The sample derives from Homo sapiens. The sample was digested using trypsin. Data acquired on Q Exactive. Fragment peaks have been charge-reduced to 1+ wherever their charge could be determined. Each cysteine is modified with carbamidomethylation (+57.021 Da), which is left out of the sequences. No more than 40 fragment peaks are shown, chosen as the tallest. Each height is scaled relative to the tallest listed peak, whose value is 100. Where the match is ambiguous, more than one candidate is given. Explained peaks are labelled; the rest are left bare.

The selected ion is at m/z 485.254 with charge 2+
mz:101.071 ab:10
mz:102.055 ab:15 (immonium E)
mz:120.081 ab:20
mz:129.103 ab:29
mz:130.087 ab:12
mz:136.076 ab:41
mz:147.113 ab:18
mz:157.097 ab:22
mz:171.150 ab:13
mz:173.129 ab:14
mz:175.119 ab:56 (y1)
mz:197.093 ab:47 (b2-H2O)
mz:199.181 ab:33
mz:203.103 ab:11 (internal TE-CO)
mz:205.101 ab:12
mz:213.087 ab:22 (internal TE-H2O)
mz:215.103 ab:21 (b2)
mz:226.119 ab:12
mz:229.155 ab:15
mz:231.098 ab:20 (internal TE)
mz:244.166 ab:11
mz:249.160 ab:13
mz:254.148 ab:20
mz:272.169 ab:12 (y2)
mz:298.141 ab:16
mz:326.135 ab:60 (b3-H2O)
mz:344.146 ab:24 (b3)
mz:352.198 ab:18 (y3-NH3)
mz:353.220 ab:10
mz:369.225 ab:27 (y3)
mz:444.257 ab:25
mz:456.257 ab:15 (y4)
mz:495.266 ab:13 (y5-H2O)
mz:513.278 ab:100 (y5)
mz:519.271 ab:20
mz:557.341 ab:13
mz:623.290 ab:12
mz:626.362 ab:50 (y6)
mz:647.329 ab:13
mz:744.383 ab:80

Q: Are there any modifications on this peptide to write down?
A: Yes, the peptide carries acetylation on the N-terminus.

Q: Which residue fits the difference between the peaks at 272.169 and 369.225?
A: They sit 97.056 apart, and that matches proline (P) (residue mass 97.053).

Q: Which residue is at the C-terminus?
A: Arginine, i.e. R.

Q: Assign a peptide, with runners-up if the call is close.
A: (ac)-ATEIGSPPR [99%]

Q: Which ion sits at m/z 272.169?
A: m/z 272.169: y2, the last 2 residues (PR), charge 1+.

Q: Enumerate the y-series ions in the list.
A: y1, y2, y3, y4, y5 and y6.

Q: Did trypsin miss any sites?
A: None present.

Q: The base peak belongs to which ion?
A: The signal at m/z 513.278 corresponds to y5, namely the last 5 residues (GSPPR), charge 1+.